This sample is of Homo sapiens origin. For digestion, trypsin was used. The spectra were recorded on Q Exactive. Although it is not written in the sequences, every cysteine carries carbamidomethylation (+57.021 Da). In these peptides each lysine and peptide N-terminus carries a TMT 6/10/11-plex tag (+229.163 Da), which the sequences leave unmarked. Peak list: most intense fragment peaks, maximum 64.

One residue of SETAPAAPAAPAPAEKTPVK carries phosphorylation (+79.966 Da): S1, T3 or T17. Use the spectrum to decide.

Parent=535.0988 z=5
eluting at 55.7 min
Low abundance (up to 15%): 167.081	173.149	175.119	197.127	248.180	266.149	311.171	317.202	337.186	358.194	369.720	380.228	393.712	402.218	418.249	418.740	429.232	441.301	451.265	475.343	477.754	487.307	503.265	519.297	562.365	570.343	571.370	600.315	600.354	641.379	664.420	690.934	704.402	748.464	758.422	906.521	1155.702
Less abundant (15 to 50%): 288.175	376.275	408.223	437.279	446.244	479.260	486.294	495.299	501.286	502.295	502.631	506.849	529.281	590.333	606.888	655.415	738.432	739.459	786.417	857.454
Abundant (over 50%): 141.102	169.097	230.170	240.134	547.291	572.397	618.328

When tested against b(3) at 547.291, b(4) at 618.328 and b(6) at 786.417, the placement at T17 holds and the placement at T3 does not. Supporting ion data: b(3) at 547.291, b(4) at 618.328 and b(6) at 786.417. Fit: T17, not S1. The modification is assigned to T17: SETAPAAPAAPAPAEKT(ph)PVK.

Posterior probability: 0.99
Fragment ions: 376.28 [y(1)]; 475.34 [y(2)]; 572.40 [y(3)]; 704.40 [y(8) 2+]; 317.20 [b(1)]; 446.24 [b(2)]; 547.29 [b(3)]; 618.33 [b(4)]; 786.42 [b(6)]; 857.45 [b(7)]; 506.85 [y(5)-H3PO4 2+]; 571.37 [y(6)-H3PO4 2+]; 606.89 [y(7)-H3PO4 2+]; 655.42 [y(8)-H3PO4 2+]; 690.93 [y(9)-H3PO4 2+]; 739.46 [y(10)-H3PO4 2+]; 529.28 [b(3)-H2O]; 600.32 [b(4)-H2O]; 418.25 [a(2)]; 519.30 [a(3)]; 590.33 [a(4)]; 758.42 [a(6)]; 141.10 [AP-CO internal]; 169.10 [AP internal]; 197.13 [PV internal]; 240.13 [APA internal]; 266.15 [PAP internal]; 311.17 [APAA internal]; 337.19 [PAAP internal]; 408.22 [PAAPA internal]; 479.26 [PAAPAA internal]; 487.31 [EK internal]; 230.17 [intact tag]